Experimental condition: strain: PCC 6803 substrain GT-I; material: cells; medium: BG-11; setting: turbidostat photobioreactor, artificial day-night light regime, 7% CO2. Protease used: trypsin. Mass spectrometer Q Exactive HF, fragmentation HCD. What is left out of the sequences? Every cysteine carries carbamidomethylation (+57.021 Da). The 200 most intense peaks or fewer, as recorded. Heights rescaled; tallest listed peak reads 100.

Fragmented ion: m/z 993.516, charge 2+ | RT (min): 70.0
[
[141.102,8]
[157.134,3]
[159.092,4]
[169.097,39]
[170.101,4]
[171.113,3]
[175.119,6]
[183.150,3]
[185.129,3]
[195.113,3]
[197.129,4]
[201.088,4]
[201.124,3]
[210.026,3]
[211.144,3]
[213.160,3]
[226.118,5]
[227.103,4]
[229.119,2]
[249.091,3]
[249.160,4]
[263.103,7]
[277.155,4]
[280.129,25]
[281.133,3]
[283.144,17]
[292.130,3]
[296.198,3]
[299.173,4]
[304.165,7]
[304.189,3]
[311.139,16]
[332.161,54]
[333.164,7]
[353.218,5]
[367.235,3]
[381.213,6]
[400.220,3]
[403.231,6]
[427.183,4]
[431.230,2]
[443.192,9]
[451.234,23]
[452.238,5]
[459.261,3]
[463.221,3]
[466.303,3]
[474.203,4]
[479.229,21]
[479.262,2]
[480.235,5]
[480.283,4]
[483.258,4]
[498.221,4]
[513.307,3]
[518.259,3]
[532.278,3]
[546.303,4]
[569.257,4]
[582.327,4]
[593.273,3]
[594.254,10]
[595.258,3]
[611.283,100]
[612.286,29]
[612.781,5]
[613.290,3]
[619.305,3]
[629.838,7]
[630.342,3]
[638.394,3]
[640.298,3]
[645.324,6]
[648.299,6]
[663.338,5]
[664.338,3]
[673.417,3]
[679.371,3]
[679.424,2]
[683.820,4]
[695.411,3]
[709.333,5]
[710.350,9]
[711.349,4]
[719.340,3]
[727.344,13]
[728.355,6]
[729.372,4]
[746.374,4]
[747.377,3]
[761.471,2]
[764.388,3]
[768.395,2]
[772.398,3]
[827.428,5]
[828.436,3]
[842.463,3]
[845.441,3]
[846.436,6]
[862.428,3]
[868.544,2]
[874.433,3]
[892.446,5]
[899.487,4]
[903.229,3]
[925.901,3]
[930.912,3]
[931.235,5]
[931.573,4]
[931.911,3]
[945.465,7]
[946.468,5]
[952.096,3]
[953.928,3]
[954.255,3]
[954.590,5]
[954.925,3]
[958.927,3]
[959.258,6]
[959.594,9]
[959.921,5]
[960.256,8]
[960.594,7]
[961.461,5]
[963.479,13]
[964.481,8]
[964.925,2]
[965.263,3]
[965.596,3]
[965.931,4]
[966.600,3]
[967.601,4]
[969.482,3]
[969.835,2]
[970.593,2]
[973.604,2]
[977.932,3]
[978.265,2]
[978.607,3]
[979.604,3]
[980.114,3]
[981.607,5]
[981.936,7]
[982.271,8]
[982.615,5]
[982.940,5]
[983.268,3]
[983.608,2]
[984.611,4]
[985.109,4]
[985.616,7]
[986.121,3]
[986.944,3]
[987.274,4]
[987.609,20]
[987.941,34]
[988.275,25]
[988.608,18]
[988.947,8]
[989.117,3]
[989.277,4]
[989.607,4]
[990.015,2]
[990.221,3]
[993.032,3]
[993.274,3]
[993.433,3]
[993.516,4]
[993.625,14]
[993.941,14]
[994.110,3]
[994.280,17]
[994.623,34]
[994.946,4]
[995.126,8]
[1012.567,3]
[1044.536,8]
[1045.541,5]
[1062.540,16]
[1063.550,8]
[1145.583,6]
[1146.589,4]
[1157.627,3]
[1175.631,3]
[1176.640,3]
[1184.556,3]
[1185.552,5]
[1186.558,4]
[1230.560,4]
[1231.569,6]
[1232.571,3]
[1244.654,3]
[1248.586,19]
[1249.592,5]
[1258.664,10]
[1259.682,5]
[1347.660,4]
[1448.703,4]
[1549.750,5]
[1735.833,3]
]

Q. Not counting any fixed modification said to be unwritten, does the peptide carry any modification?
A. The answer is no.

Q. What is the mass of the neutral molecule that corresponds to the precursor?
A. 1985.017 Da = 2 × (m/z − 1.00728).

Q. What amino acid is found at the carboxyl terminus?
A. N, asparagine.

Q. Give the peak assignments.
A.
280.129  y2 +FN
443.192  y3 +Y
611.283  y5 +PA
710.350  y6 +V
277.155  b2 +YL
463.221  b4 +GE
663.338  b6 +TV
764.388  b7 +T
892.446  b8 +Q
963.479  b9 +A
1062.540  b10 +V
1175.631  b11 +I
263.103  y2-NH3
594.254  y5-NH3
645.324  b6-H2O
746.374  b7-H2O
874.433  b8-H2O
945.465  b9-H2O
1044.536  b10-H2O
1157.627  b11-H2O
1258.664  b12-H2O
249.160  a2
993.516  p++
299.173  int(QAV)
332.161  int(PAY)
400.220  int(VTQA)
431.230  int(VPAY)
479.229  int(PAYF)
281.133  y2 13C
333.164  int(PAY) 13C
480.235  int(PAYF) 13C
595.258  y5-NH3 13C
612.286  y5 13C
613.290  y5 13C2
664.338  b6 13C
711.349  y6 13C
747.377  b7-H2O 13C
946.468  b9-H2O 13C
964.481  b9 13C
1045.541  b10-H2O 13C
1063.550  b10 13C
1176.640  b11 13C

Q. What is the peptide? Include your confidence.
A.
1. YLGETVTQAVITVPAYFN (confidence 0.99)

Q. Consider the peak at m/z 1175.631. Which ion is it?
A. You are looking at b11 at m/z 1175.631, which corresponds to the first 11 residues (YLGETVTQAVI), charge 1+.

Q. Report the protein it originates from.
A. Chaperone protein DnaK2 (dnaK2, P22358), residues 130 to 147.